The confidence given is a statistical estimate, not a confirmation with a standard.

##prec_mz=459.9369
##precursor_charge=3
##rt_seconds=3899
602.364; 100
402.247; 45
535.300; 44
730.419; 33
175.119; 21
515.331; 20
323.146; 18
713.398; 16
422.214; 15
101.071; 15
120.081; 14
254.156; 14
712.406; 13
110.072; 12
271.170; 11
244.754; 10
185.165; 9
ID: VGHQILQSLNLR
Estimated confidence: 0.99
Other contenders: none close
Mods: none | Formula: C60H104N20O17 | Monoisotopic mass: 1376.7888 Da | Observed mass: 1376.789 Da | Residues the ladder does not order: V1-Q4, N10-L11
Ions assigned:
- 175.119: y1
- 402.247: y3
- 515.331: y4
- 602.364: y5
- 730.419: y6
- 422.214: b4
- 535.300: b5
- 712.406: y6-H2O
- 713.398: y6-NH3
- 323.146: internal GHQ
- 101.071: imm Q
- 110.072: imm H

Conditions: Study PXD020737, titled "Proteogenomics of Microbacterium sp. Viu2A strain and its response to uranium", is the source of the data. Material from Microbacterium sp. was analysed. Proteolytic enzyme: trypsin. Instrument used: Q Exactive HF.